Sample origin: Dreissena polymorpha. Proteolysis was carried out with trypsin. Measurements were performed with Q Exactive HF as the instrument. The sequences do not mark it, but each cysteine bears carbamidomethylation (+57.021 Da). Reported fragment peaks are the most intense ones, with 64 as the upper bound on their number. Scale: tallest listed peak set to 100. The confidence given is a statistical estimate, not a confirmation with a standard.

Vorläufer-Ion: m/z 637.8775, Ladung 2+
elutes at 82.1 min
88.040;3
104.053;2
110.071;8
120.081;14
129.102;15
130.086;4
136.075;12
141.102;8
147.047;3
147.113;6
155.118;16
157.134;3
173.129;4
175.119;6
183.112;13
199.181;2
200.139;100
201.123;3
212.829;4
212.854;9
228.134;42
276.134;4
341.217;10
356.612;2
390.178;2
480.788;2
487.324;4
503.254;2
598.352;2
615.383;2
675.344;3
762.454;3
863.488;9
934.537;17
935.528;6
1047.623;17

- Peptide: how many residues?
  Length: 11 residues.

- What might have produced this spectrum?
  NIIATFQNLLK
Conf.: secure, 99%
Next best: -

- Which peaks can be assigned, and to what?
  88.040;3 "?"
104.053;2 "?"
110.071;8 "?"
120.081;14 "imm. F"
129.102;15 "y(1)-H2O+"
130.086;4 "y(1)-NH3+"
136.075;12 "?"
141.102;8 "?"
147.047;3 "?"
147.113;6 "y(1)+"
155.118;16 "?"
157.134;3 "?"
173.129;4 "?"
175.119;6 "?"
183.112;13 "?"
199.181;2 "?"
200.139;100 "a(2)+"
201.123;3 "?"
212.829;4 "?"
212.854;9 "?"
228.134;42 "b(2)+"
276.134;4 "internal FQ"
341.217;10 "b(3)+"
356.612;2 "?"
390.178;2 "internal FQN"
480.788;2 "?"
487.324;4 "y(4)+"
503.254;2 "?"
598.352;2 "y(5)-NH3+"
615.383;2 "y(5)+"
675.344;3 "?"
762.454;3 "y(6)+"
863.488;9 "?"
934.537;17 "y(8)+"
935.528;6 "?"
1047.623;17 "y(9)+"